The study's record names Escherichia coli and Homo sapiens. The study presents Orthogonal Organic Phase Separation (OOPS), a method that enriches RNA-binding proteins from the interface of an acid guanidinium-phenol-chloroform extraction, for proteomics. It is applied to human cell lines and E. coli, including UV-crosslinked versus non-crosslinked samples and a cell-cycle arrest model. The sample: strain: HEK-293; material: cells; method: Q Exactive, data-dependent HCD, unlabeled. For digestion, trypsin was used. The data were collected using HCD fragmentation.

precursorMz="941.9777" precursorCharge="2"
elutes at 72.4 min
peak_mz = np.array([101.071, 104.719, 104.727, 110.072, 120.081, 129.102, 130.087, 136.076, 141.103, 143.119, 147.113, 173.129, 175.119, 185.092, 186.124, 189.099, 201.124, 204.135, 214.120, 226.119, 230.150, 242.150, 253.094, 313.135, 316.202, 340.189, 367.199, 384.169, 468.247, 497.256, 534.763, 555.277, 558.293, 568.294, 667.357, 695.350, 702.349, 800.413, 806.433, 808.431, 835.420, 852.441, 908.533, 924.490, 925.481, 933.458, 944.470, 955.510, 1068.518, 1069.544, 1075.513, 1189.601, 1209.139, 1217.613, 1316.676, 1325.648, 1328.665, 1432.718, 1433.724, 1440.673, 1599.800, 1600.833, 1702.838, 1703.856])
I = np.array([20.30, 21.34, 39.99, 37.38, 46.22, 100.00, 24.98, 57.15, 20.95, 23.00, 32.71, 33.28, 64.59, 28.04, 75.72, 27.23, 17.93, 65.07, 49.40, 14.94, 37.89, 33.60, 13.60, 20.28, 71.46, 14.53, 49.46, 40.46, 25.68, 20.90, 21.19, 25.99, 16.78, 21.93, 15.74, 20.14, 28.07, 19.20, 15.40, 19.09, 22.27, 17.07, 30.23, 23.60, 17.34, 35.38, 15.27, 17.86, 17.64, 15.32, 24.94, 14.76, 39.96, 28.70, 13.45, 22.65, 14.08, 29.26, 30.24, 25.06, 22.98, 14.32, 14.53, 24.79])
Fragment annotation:
  110.072 immonium H
  120.081 immonium F
  129.102 y1-H2O
  130.087 y1-NH3
  136.076 immonium Y
  147.113 y1
  173.129 internal VT-CO
  186.124 a2
  201.124 internal VT
  204.135 y2
  214.120 b2
  230.150 internal TK
  253.094 internal DH
  367.199 y3
  468.247 y4
  534.763 b9++
  555.277 y5
  558.293 b5
  667.357 a6
  695.350 b6
  702.349 y6
  808.431 b7
  835.420 y14++
  933.458 p-NH3++
  944.470 y8
  1068.518 b9
  1075.513 y9
  1325.648 y11
  1328.665 b11
  1440.673 y12
Peptide candidates: {"NVTKDHIMEIFSTYGK": "99%"}
Elemental formula: C84H131N21O26S
Calculated mass: 1881.9295 Da
Mass error: +6.0 ppm
Bond coverage: 13 of 15
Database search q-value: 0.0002
Organism: Homo sapiens